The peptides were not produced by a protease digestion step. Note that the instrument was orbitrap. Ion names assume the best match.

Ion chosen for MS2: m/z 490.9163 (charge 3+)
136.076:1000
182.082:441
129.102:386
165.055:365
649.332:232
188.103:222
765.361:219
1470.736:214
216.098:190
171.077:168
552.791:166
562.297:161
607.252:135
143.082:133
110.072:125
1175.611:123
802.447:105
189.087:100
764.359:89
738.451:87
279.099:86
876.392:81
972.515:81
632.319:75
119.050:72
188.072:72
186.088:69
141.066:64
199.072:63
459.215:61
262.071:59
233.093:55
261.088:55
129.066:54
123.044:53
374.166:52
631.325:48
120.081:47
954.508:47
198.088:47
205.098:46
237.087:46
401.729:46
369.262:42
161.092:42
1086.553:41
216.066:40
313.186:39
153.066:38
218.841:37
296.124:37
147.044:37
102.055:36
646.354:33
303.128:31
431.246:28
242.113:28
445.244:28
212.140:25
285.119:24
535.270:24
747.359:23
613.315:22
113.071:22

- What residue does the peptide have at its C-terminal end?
  Y (tyrosine).

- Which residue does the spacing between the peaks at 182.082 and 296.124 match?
  Observed 114.042, residue mass 114.043, matched to asparagine (N).

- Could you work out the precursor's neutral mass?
  In daltons, 1469.727, from (m/z − 1.00728) × 3.

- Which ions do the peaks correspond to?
  102.055 E immonium, 136.076 Y immonium, 182.082 y1, 212.140 b2-CH4SO, 279.099 y2-NH3, 285.119 int(STN-H2O), 296.124 y2, 303.128 int(STN), 374.166 int(STNA), 401.729 b7++, 445.244 b8++, 552.791 b10++, 646.354 b5, 738.451 b7-CH4SO, 802.447 b7, 972.515 b9-H2O, 1086.553 b10-H2O, 1175.611 b11, 1470.736 p

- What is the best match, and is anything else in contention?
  {"KM(+15.99)KELGVSTNANY": 0.99}

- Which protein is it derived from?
  Ubiquitin-like domain-containing CTD phosphatase 1 (UBLCP1, Q8WVY7), residues 193 to 205.

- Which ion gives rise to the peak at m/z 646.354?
  The identity of the m/z 646.354 peak is b5: the first 5 residues (KMKEL), charge 1+.

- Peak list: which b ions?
  b5, b7, b8, b10 and b11.